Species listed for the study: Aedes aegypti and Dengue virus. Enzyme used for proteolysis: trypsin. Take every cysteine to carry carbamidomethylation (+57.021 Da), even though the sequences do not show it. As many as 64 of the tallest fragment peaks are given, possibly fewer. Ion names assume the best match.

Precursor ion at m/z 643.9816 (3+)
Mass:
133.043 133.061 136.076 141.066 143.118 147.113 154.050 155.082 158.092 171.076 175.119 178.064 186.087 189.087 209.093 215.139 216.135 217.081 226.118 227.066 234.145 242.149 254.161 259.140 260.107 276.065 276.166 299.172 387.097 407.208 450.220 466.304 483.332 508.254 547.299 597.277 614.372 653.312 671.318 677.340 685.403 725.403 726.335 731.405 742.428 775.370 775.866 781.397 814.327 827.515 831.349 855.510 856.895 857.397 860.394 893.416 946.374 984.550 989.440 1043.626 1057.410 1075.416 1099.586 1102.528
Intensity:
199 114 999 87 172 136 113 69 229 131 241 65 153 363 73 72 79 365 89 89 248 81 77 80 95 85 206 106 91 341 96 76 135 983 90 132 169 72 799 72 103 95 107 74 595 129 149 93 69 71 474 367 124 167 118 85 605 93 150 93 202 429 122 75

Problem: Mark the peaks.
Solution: imm C(cam) 133.043, imm Y 136.076, y1-NH3 158.092, y1 175.119, internal LQ 242.149, y2-NH3 259.140, internal QM 260.107, internal DC 276.065, y2 276.166, b5-NH3 2+ 299.172, y3 407.208, b4-NH3 466.304, b4 483.332, y4 508.254, b5 614.372, y5-H2O 653.312, y5 671.318, b6 685.403, b7-NH3 725.403, b7 742.428, y6-NH3 814.327, a8 827.515, y6 831.349, b8 855.510, y7 946.374, b9 984.550, y8-H2O 1057.410, y8 1075.416, b10 1099.586

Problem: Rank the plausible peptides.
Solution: KLLQMAGIEDCYTMTR (99%)

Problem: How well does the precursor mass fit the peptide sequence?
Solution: The theoretical m/z is 643.9792, which gives an error of +3.7 ppm.

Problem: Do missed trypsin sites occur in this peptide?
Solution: The enzyme failed to cut after K1, giving a count of 1.

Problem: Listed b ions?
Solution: b4, b5, b6, b7, b8, b9 and b10.